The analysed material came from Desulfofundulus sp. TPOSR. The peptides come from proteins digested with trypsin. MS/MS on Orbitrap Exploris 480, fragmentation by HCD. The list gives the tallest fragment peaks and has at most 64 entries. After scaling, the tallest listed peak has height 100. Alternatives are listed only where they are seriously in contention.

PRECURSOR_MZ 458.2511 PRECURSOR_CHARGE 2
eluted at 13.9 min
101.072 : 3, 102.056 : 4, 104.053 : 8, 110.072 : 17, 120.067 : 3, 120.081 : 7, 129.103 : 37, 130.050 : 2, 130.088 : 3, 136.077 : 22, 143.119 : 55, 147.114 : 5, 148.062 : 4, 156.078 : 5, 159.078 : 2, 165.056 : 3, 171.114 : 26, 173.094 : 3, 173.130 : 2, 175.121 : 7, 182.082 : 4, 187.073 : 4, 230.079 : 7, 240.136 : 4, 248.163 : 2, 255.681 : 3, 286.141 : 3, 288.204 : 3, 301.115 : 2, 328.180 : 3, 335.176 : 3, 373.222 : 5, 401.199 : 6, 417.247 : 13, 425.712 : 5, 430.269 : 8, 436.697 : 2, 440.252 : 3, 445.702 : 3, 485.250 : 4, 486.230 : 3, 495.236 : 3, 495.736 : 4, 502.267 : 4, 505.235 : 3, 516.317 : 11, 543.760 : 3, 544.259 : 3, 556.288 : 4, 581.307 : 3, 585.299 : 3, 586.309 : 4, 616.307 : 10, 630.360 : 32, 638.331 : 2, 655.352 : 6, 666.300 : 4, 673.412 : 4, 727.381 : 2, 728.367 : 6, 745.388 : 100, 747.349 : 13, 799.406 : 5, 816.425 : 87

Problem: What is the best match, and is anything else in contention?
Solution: VADNVRIE
How sure: 99%

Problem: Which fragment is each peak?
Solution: 102.056 is imm. E; 130.050 is y1-H2O+; 143.119 is a2+; 148.062 is y1+; 159.078 is int(AD-CO); 171.114 is b2+; 187.073 is int(AD); 230.079 is int(DN); 286.141 is b3+; 301.115 is int(ADN); 328.180 is b6++; 417.247 is y3+; 485.250 is int(DNVR); 516.317 is y4+; 630.360 is y5+; 638.331 is b6-NH3+; 655.352 is b6+; 727.381 is y6-H2O+; 728.367 is y6-NH3+; 745.388 is y6+; 816.425 is y7+